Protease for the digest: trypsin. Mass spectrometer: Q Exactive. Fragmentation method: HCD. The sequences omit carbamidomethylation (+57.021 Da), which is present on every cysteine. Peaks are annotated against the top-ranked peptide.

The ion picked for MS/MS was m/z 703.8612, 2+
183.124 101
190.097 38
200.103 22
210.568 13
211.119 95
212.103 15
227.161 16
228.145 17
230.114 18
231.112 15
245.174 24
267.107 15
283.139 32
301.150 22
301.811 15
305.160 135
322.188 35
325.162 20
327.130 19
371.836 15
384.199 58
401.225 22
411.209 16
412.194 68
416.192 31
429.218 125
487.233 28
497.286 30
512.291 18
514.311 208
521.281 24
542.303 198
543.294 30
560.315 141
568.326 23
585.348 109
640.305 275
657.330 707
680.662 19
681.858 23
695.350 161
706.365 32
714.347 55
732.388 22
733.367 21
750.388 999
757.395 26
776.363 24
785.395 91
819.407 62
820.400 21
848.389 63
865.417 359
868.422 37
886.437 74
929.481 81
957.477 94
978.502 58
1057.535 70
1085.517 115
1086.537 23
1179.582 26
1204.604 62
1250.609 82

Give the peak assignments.
322.188 y2
521.281 y4
750.388 y7
865.417 y8
978.502 y9
1179.582 y11
1250.609 y12
228.145 b2
429.218 b4
542.303 b5
657.330 b6
714.347 b7
785.395 b8
886.437 b9
957.477 b10
1085.517 b11
305.160 y2-NH3
732.388 y7-H2O
733.367 y7-NH3
848.389 y8-NH3
211.119 b2-NH3
325.162 b3-NH3
411.209 b4-H2O
412.194 b4-NH3
640.305 b6-NH3
384.199 b8-H2O^2
868.422 b9-H2O
401.225 a4
514.311 a5
757.395 a8
929.481 a10
1057.535 a11
695.350 precursor-NH3^2
200.103 internal AQ
212.103 internal GAT-H2O
230.114 internal GAT
283.139 internal TAQ-H2O
301.150 internal TAQ

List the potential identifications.
RANSIN(deam)GATAQFR (confident, 99%)

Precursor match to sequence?
The theoretical value, m/z 703.8604, yields a relative error of +1.2 ppm.

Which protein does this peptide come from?
Flagellum targeting protein kharon1 (LMXM_36_5850, E9AU20), residues 155 to 167.

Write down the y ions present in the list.
y2, y4, y7, y8, y9, y11 and y12.

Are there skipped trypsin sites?
Yes; the enzyme missed 1, after R1.